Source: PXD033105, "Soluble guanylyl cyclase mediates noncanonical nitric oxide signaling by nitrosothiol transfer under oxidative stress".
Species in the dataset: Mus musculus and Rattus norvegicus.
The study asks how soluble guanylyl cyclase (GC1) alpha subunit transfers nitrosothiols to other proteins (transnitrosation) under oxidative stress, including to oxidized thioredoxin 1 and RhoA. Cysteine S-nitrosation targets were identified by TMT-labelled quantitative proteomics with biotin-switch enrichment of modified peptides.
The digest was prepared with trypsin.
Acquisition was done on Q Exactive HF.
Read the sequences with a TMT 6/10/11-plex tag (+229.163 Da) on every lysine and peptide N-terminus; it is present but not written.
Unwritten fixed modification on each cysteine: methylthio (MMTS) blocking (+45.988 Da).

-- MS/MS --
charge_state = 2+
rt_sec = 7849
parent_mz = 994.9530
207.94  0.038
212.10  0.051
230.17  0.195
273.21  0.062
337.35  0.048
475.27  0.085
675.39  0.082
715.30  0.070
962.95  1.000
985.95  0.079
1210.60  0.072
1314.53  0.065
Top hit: ASSVTTFTGEPNM(+15.99)CPR
Match probability: 60%
Observed mass: 1987.891 Da
Peak identities:
mz,ion
962.95,parent-CH4SO++
230.17,cleaved tag
475.27,b3+
675.39,b5+
985.95,parent-H2O++
1210.60,b10+
715.30,y6-CH4SO+
1314.53,y11+
273.21,a1+